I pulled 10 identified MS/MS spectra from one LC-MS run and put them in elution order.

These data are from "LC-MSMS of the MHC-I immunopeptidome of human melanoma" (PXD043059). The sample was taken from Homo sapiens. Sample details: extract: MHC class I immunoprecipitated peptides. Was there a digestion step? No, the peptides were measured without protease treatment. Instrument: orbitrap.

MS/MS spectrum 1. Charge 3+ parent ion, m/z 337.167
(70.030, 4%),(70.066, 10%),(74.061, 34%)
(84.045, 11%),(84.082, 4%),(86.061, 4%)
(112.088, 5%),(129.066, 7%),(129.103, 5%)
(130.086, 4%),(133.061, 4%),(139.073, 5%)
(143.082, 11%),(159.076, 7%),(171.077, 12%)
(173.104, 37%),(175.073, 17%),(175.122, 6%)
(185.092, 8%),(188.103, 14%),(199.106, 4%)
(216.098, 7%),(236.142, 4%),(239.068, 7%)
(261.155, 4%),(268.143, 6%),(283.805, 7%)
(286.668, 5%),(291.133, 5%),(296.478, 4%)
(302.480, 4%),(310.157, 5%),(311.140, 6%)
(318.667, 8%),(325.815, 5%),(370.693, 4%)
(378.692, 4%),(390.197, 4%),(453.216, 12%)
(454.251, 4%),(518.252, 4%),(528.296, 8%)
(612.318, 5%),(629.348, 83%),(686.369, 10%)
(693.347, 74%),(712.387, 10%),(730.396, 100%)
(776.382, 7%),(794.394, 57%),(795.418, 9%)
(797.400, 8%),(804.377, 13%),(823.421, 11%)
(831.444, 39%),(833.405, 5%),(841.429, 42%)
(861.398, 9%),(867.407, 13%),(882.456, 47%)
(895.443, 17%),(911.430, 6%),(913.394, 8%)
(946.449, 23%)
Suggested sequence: NTTGTGRM[Oxidation]R
Estimated probability: 98%
Other possibilities: none in contention
Bonds covered: 6 of 8
Matched peaks: immonium T at 74.061; immonium R-NH3 at 112.088; y1 at 175.122; a2 at 188.103; b2 at 216.098; y4-CH4SO 2+ at 236.142; y4 2+ at 268.143; y5-CH4SO 2+ at 286.668; y5-NH3 2+ at 310.157; y5 2+ at 318.667; y4-NH3 at 518.252; y6-CH4SO at 629.348; y6 at 693.347; y7-CH4SO at 730.396; y7-H2O at 776.382; y7 at 794.394; y8-CH4SO at 831.444; y8 at 895.443

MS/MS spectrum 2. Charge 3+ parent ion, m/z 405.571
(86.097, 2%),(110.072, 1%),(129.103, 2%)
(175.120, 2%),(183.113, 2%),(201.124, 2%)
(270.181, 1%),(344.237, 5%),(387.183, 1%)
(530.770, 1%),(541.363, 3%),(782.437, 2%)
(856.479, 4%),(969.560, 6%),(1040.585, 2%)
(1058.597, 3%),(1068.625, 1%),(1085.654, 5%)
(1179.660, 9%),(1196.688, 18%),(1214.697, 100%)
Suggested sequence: EVIRERKER
Estimated probability: 90%
Other possibilities: none in contention
Bonds covered: 2 of 8
Matched peaks: immonium L/I at 86.097; y1 at 175.120; a2 at 201.124; y6-NH3 at 856.479; y7-NH3 at 969.560; b8 at 1040.585; y8-NH3 at 1068.625; y8 at 1085.654; precursor at 1214.697

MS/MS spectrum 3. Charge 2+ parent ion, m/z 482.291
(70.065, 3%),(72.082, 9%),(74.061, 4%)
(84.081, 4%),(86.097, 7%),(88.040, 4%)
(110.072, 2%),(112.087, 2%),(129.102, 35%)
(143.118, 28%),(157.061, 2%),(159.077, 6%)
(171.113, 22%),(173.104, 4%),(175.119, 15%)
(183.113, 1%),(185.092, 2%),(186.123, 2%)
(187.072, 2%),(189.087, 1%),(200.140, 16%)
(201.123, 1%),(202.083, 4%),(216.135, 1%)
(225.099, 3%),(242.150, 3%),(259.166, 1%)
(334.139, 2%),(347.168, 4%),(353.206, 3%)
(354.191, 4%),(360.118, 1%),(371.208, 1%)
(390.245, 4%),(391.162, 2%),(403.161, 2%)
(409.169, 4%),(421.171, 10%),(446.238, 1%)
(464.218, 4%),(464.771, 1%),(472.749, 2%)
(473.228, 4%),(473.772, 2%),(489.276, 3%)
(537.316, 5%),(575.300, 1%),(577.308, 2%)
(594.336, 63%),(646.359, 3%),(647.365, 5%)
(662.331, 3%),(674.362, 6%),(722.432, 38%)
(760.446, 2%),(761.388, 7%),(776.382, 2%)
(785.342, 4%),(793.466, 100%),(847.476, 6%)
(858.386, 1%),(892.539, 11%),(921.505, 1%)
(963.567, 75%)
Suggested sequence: AVAKGFSKR
Estimated probability: 99%
Other possibilities: none in contention
Bonds covered: 7 of 8
Matched peaks: immonium V at 72.082; immonium K-NH3 at 84.081; immonium R-NH3 at 112.087; a2 at 143.118; b2 at 171.113; y1 at 175.119; int. KG at 186.123; int. AK at 200.140; int. SK at 216.135; b3 at 242.150; y6-NH3 2+ at 353.206; y3 at 390.245; precursor-NH3 2+ at 473.772; y4 at 537.316; y5-NH3 at 577.308; y5 at 594.336; y6 at 722.432; y7 at 793.466; y8 at 892.539

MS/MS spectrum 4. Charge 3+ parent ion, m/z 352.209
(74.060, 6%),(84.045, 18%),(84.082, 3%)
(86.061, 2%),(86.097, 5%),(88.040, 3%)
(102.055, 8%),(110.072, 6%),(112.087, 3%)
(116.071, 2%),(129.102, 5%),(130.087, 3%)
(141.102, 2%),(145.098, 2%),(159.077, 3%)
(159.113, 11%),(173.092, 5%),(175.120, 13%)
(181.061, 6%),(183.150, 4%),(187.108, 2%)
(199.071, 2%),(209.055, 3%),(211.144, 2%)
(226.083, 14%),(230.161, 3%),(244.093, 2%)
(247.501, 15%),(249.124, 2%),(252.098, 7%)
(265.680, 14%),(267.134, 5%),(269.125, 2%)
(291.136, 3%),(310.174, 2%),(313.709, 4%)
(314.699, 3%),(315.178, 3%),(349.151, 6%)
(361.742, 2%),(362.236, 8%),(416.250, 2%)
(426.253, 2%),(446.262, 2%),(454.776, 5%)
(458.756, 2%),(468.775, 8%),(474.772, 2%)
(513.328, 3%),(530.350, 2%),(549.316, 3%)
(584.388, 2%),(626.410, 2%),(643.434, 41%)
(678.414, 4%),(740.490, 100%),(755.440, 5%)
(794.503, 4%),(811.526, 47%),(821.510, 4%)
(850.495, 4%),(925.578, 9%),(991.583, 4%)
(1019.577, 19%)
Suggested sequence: ENAPLAKRR
Estimated probability: 99%
Other possibilities: none in contention
Bonds covered: 7 of 8
Matched peaks: immonium E-H2O at 84.045; immonium K-NH3 at 84.082; immonium L/I at 86.097; a1 at 102.055; immonium R-NH3 at 112.087; y1 at 175.120; int. PL-CO at 183.150; int. PL at 211.144; b2-H2O at 226.083; y3 2+ at 230.161; b2 at 244.093; y6 3+ at 247.501; y4 2+ at 265.680; y5-NH3 2+ at 313.709; y6-NH3 2+ at 362.236; y8-NH3 2+ at 454.776; y4-NH3 at 513.328; y4 at 530.350; y5-NH3 at 626.410; y5 at 643.434; y6 at 740.490; y7-NH3 at 794.503; y7 at 811.526; y8 at 925.578

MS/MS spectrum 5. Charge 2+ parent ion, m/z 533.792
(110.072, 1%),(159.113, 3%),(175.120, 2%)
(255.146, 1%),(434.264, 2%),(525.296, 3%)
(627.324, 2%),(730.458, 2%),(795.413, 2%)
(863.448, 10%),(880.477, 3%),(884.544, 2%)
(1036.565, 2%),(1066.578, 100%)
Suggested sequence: SVPRGPSNPR
Estimated probability: 90%
Other possibilities: none in contention
Bonds covered: 4 of 9
Matched peaks: a2 at 159.113; y1 at 175.120; y2-NH3 at 255.146; y6 at 627.324; b8 at 795.413; y8-NH3 at 863.448; y8 at 880.477; precursor at 1066.578

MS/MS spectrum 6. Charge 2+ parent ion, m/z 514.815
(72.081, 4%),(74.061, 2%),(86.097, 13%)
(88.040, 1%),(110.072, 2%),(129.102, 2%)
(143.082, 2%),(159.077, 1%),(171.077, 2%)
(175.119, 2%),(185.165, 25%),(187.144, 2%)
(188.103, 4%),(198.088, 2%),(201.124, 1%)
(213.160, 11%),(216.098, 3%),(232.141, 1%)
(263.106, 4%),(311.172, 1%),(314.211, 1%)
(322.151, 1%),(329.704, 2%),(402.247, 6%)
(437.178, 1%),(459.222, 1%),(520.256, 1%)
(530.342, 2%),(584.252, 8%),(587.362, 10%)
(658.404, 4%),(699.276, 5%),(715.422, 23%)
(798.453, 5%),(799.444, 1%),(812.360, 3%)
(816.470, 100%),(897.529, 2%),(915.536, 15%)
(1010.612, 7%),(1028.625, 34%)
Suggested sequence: LVTGAGKGIGR
Estimated probability: 99%
Other possibilities: none in contention
Bonds covered: 9 of 10
Matched peaks: immonium V at 72.081; immonium T at 74.061; immonium L/I at 86.097; int. TG at 159.077; y1 at 175.119; a2 at 185.165; int. VT at 201.124; b2 at 213.160; y2 at 232.141; b3 at 314.211; y7 2+ at 329.704; y4 at 402.247; y5 at 530.342; y6 at 587.362; y7 at 658.404; y8 at 715.422; y9-H2O at 798.453; y9-NH3 at 799.444; y9 at 816.470; y10-H2O at 897.529; y10 at 915.536; precursor at 1028.625

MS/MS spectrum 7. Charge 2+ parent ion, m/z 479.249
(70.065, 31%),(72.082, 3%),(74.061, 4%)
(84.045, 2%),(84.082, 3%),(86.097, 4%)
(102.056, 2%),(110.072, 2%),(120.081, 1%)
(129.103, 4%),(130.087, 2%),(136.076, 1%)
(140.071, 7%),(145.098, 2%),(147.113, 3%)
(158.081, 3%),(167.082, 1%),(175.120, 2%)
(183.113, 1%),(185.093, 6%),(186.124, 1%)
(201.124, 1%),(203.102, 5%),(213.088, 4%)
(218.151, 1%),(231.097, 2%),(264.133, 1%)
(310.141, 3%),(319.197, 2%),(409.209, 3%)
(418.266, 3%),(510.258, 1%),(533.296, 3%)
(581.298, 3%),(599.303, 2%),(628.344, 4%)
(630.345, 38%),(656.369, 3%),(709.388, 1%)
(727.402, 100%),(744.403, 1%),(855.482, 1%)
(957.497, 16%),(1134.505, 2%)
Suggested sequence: ETPPDVTAK
Estimated probability: 99%
Other possibilities: none in contention
Bonds covered: 7 of 8
Matched peaks: immonium P at 70.065; immonium V at 72.082; immonium T at 74.061; immonium E-H2O at 84.045; immonium K-NH3 at 84.082; a1 at 102.056; y1-H2O at 129.103; y1-NH3 at 130.087; y1 at 147.113; y2-NH3 at 201.124; a2 at 203.102; b2-H2O at 213.088; y2 at 218.151; b2 at 231.097; b3-H2O at 310.141; y3 at 319.197; int. PPDV at 409.209; y4 at 418.266; int. PPDVT at 510.258; y5 at 533.296; int. PPDVTA at 581.298; y6 at 630.345; y7-H2O at 709.388; y7 at 727.402; precursor at 957.497

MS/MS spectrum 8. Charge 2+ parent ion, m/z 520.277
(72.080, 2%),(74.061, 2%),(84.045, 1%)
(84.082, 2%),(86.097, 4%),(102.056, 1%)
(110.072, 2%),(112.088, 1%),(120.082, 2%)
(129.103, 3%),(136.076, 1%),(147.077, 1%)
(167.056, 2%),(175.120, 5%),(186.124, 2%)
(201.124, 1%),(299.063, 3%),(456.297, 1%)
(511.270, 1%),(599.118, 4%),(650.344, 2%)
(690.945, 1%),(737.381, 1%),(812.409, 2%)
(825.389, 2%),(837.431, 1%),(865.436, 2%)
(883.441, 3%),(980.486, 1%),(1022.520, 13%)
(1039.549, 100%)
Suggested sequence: RAFFAGSQR
Estimated probability: 90%
Other possibilities: none in contention
Bonds covered: 5 of 8
Matched peaks: immonium Q-NH3 at 84.045; immonium R-NH3 at 112.088; immonium F at 120.082; y1 at 175.120; precursor-H2O 2+ at 511.270; b6 at 650.344; b7 at 737.381; y7 at 812.409; b8 at 865.436; y8 at 883.441; precursor at 1039.549

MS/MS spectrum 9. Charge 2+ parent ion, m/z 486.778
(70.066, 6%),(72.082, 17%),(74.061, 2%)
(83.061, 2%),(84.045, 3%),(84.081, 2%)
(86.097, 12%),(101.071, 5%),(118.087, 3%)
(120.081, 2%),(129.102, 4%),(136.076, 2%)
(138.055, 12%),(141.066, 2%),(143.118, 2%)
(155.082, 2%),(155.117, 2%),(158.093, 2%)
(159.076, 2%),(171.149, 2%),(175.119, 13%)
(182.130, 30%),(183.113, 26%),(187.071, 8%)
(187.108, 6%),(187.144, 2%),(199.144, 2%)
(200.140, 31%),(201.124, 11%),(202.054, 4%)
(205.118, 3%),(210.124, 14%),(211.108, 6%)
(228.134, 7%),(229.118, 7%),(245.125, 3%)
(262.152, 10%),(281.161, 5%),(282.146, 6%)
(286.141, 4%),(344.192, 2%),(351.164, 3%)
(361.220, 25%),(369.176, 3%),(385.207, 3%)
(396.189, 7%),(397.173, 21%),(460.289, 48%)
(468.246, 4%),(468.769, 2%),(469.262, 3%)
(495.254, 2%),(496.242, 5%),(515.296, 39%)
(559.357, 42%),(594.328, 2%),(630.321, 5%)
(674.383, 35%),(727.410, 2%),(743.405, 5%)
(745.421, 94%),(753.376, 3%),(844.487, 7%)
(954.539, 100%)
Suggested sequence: QVADVVVSR
Estimated probability: 99%
Other possibilities: none in contention
Bonds covered: 8 of 8
Matched peaks: immonium V at 72.082; immonium Q-NH3 at 84.045; a1 at 101.071; y1-NH3 at 158.093; int. AD-CO at 159.076; int. VV-CO at 171.149; y1 at 175.119; int. AD at 187.071; int. VS at 187.108; int. VV at 199.144; a2 at 200.140; b2-H2O at 210.124; b2-NH3 at 211.108; b2 at 228.134; y2-NH3 at 245.125; y2 at 262.152; b3-H2O at 281.161; b3-NH3 at 282.146; int. VAD at 286.141; y3-NH3 at 344.192; y3 at 361.220; int. VADV at 385.207; b4-H2O at 396.189; b4-NH3 at 397.173; y4 at 460.289; b5-H2O at 495.254; b5-NH3 at 496.242; y5 at 559.357; b6-H2O at 594.328; y6 at 674.383; y7-H2O at 727.410; y7 at 745.421; y8 at 844.487

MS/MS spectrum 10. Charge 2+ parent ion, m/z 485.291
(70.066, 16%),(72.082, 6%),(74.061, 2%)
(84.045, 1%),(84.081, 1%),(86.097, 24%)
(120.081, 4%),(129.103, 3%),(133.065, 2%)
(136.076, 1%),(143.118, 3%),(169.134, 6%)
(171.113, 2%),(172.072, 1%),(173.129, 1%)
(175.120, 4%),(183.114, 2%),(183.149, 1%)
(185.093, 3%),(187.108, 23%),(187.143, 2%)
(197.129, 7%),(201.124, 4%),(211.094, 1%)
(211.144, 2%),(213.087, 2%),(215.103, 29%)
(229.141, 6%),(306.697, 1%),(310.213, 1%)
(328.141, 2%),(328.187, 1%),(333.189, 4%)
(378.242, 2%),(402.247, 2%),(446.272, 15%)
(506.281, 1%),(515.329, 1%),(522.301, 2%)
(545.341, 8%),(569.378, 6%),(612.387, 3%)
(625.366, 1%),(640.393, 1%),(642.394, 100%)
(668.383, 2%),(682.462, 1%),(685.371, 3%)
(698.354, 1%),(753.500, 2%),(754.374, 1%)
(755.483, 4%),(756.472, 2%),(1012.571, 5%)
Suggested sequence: DVLPVITGR
Estimated probability: 99%
Other possibilities: none in contention
Bonds covered: 6 of 8
Matched peaks: immonium P at 70.066; immonium V at 72.082; immonium T at 74.061; immonium L/I at 86.097; int. PV-CO at 169.134; y1 at 175.120; int. LP-CO at 183.149; a2 at 187.108; int. PV at 197.129; int. LP at 211.144; b2 at 215.103; int. VLP at 310.213; b3 at 328.187; y3 at 333.189; y7 2+ at 378.242; y4 at 446.272; y5 at 545.341; y6-NH3 at 625.366; y6 at 642.394; y7 at 755.483